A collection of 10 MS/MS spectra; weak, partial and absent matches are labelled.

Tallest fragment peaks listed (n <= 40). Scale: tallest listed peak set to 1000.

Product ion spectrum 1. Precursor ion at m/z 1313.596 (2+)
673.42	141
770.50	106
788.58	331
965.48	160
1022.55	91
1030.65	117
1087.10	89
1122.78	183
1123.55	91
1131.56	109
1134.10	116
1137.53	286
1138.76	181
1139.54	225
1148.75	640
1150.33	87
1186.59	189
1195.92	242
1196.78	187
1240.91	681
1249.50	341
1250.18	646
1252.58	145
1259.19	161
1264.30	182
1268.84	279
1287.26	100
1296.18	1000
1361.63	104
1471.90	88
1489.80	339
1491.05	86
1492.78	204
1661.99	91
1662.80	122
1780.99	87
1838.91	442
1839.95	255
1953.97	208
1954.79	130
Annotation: 673.42 (y_6); 770.50 (y_7-H2O); 788.58 (y_7); 965.48 (b_7); 1022.55 (b_8); 1122.78 (y_19-H2O++); 1131.56 (y_19++); 1137.53 (b_9); 1148.75 (b_19++); 1186.59 (y_20-H2O++); 1195.92 (y_20++); 1240.91 (b_21++); 1264.30 (y_21++); 1471.90 (y_13-H2O); 1489.80 (y_13); 1492.78 (b_12); 1661.99 (y_15); 1780.99 (y_16-H2O); 1838.91 (b_15); 1839.95 (b_15 isotope); 1953.97 (b_16); 1954.79 (b_16 isotope)
Rank 1: VHKEC(cam)C(pam)HGDLLEC(cam)ADDRADLAK - 70%
Observed mass: 2625.177 Da

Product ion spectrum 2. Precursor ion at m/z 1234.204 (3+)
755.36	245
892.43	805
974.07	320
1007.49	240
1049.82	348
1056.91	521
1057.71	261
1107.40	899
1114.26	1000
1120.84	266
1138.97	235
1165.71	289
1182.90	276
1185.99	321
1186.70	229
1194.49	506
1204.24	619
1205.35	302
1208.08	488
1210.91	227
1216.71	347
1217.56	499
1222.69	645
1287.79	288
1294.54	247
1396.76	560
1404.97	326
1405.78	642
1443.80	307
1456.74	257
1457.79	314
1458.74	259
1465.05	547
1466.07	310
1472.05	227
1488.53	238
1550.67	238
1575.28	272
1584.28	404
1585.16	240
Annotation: none made
Rank 1: no peptide assigned
Observed mass: 3699.590 Da

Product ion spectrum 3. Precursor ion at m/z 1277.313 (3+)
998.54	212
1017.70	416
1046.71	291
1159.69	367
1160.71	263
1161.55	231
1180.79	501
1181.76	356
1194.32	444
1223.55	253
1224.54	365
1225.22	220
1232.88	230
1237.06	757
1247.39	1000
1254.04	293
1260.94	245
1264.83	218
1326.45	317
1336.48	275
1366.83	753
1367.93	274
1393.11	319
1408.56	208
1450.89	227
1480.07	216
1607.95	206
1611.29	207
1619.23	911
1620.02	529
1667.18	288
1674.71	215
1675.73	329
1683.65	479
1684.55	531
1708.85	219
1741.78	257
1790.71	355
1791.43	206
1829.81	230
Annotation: 1017.70 (y_9); 1046.71 (b_9); 1159.69 (b_10); 1160.71 (b_10 isotope); 1180.79 (y_10); 1181.76 (y_10 isotope); 1194.32 (y_30+++); 1232.88 (b_20++); 1336.48 (y_22++); 1366.83 (y_12); 1367.93 (y_12 isotope); 1393.11 (y_23++); 1607.95 (y_14); 1619.23 (y_27++); 1683.65 (y_28++); 1790.71 (y_30++)
Rank 1: HLVDEPQNLIKQNC(cam)DQFE(me)KLGEYGFQNALIVR - 15%; HLVDEPQNLIKQNC(cam)D(me)QFEKLGEYGFQNALIVR - 10%; HLVDEPQNLIK(me)QNC(cam)DQFEKLGEYGFQNALIVR - 10%
Observed mass: 3828.917 Da

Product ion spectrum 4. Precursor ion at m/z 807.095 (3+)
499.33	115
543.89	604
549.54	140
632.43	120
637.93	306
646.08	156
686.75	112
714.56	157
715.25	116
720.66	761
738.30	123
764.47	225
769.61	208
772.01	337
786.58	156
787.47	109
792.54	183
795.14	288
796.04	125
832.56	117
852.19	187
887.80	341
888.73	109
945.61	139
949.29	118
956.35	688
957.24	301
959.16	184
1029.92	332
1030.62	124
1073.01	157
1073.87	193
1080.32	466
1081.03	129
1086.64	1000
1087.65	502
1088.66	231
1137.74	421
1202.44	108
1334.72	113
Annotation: 499.33 (y_4-NH3); 543.89 (y_9++); 637.93 (y_16+++); 686.75 (y_17+++); 720.66 (y_18+++); 738.30 (y_12++); 764.47 (b_13-H2O++); 769.61 (y_19+++); 832.56 (b_7); 852.19 (y_14++); 887.80 (y_15++); 945.61 (b_8); 956.35 (y_16++); 1029.92 (y_17++); 1073.01 (b_18++); 1080.32 (y_18++); 1086.64 (y_9); 1087.65 (y_9 isotope)
Rank 1: LFTFHADIC(pam)TLPDTEKQIKK - 70%
Observed mass: 2418.263 Da

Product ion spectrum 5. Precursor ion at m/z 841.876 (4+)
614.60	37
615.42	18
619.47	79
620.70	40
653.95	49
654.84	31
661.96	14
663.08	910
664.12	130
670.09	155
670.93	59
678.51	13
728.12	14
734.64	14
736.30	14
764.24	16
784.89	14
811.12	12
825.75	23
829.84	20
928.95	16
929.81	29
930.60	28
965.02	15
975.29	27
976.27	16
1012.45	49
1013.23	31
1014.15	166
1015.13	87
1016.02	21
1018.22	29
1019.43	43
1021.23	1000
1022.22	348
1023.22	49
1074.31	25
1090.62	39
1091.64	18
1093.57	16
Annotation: none made
Rank 1: not identified
Observed mass: 3363.475 Da

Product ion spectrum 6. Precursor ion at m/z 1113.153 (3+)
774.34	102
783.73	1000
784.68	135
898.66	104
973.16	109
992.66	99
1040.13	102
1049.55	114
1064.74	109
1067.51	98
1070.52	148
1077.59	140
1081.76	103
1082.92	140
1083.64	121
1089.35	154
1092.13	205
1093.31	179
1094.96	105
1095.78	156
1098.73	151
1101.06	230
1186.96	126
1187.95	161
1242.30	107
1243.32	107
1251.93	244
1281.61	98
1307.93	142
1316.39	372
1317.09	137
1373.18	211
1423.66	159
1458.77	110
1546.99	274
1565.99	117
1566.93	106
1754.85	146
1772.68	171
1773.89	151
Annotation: 783.73 (y_13++); 898.66 (y_15++); 973.16 (y_24+++); 1070.52 (y_26+++); 1083.64 (y_9-NH3); 1251.93 (y_20++); 1316.39 (y_21++); 1458.77 (y_24++); 1565.99 (y_13); 1566.93 (y_13 isotope); 1754.85 (b_14-H2O); 1772.68 (b_14)
Rank 1: EYEATLEEC(cam)C(cam)AK(cm)DDPHAC(cam)YSTVFDKLK - 35%
Observed mass: 3336.437 Da

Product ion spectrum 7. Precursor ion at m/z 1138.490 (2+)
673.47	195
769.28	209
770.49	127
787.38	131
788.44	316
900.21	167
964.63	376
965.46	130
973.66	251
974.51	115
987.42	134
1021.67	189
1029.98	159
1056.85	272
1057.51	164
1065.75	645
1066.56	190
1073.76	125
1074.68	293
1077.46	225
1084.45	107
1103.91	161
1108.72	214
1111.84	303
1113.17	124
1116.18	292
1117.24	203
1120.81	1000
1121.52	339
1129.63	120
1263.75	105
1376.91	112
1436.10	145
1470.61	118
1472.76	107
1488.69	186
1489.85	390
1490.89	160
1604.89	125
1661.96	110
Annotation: none made
Rank 1: no confident match
Observed mass: 2274.965 Da

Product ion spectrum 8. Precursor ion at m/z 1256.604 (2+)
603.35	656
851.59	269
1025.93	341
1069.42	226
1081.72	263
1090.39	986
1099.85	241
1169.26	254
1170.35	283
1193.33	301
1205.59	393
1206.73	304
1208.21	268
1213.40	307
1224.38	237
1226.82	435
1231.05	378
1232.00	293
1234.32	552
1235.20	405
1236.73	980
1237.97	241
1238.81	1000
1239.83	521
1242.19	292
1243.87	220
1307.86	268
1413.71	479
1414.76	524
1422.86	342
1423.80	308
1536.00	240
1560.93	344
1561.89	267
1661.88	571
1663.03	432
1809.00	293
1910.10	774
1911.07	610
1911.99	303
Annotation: 603.35 (y_5); 851.59 (b_7); 1025.93 (y_17++); 1081.72 (b_9-H2O); 1090.39 (y_18++ or y_9); 1099.85 (b_9); 1205.59 (y_10); 1206.73 (y_10 isotope); 1236.73 (b_10); 1307.86 (b_11); 1413.71 (y_12); 1414.76 (y_12 isotope); 1422.86 (b_12); 1423.80 (b_12 isotope); 1536.00 (b_13); 1560.93 (y_13); 1561.89 (y_13 isotope); 1661.88 (y_14); 1663.03 (y_14 isotope); 1809.00 (y_15); 1910.10 (b_16); 1911.07 (b_16 isotope)
Rank 1: AFDEKLFTFHADIC(cam)TLPDTE(me)K - 45%; AFDEKLFTFHADIC(cam)TLPD(me)TEK - 40%
Species: Bos taurus; Observed mass: 2511.193 Da

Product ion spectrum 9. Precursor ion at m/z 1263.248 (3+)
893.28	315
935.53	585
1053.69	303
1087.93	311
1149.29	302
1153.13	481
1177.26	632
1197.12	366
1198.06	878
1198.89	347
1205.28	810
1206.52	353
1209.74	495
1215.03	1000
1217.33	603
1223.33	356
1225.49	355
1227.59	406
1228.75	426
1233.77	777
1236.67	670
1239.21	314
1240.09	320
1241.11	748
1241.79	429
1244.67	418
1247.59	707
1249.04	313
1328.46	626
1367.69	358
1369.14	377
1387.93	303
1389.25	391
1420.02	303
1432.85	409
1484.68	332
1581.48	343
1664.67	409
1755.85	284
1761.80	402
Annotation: 893.28 (b_14++); 935.53 (b_7); 1053.69 (y_8); 1328.46 (y_10); 1387.93 (b_11); 1432.85 (b_23++); 1484.68 (y_12); 1761.80 (y_14)
Rank 1: RHPYFYAPELLYYANKYNGVFQEC(cam)C(cam)QAE(me)DK - 20%; RHPYFYAPELLYYANKYNGVFQEC(cam)C(cam)QAED(me)K - 15%
Observed mass: 3786.722 Da

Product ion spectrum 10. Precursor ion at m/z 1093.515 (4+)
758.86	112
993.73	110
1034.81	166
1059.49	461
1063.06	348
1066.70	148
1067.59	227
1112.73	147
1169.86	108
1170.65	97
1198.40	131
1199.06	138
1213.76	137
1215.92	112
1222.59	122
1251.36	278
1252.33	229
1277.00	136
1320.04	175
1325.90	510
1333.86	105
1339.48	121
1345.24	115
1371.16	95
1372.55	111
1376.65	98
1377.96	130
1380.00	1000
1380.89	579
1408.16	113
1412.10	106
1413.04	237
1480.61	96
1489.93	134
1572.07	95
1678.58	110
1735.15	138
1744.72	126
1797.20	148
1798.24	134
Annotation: none made
Rank 1: not identified
Observed mass: 4370.031 Da

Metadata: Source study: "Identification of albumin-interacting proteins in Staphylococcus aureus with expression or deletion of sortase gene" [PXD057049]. This sample is of Staphylococcus aureus origin. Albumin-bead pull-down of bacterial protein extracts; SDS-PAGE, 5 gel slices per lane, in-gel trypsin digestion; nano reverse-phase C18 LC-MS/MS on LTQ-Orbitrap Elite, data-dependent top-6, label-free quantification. Recorded for this sample: genotype: srtA deletion; treatment: albumin bait; extract: albumin pull-down. Protein digestion was performed with trypsin. Setup: LTQ Orbitrap Elite, CID. Low-resolution MS/MS; allow 0.5 m/z on fragment masses.